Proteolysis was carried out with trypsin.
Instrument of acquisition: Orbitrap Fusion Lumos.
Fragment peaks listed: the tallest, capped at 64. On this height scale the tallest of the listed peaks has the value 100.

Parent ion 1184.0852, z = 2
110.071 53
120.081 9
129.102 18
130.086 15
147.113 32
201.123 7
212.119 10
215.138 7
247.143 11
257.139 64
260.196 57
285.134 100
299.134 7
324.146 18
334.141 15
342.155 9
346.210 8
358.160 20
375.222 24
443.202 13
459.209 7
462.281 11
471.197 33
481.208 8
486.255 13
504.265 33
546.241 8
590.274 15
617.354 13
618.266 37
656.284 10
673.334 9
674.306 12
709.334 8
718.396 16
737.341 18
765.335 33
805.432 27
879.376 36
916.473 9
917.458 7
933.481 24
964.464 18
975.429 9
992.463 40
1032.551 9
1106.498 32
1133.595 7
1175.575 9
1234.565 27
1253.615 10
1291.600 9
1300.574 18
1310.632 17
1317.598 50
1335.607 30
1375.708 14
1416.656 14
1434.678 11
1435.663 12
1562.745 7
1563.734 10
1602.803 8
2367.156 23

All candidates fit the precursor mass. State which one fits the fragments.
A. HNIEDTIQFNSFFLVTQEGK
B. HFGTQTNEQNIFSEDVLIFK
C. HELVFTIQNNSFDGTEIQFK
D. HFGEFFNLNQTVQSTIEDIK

Option D: HFGEFFNLNQTVQSTIEDIK. Matched b and y ions stand at 1 for A, 5 for B, 1 for C and 23 for D.

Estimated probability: 99%
Peak labels: H immonium at 110.07, F immonium at 120.08, y1-H2O at 129.10, y1-NH3 at 130.09, y1 at 147.11, int. TV at 201.12, int. TI at 215.14, a2 at 257.14, y2 at 260.20, b2 at 285.13, b3-H2O at 324.15, int. FGE at 334.14, b3 at 342.16, int. IED at 358.16, y3 at 375.22, a4 at 443.20, int. TIED at 459.21, b4 at 471.20, int. FGEF at 481.21, y4-H2O at 486.26, y4 at 504.27, a5 at 590.27, y5 at 617.35, b5 at 618.27, b12-NH3(2+) at 709.33, y6 at 718.40, a6 at 737.34, b6 at 765.34, y7 at 805.43, b7 at 879.38, y8-NH3 at 916.47, y8 at 933.48, a8 at 964.46, b8-NH3 at 975.43, b8 at 992.46, y9 at 1032.55, b9 at 1106.50, y10 at 1133.60, parent-NH3(2+) at 1175.58, b10 at 1234.57, b11-H2O at 1317.60, b11 at 1335.61, y12 at 1375.71, b12-H2O at 1416.66, b12 at 1434.68, b13 at 1562.75, parent at 2367.16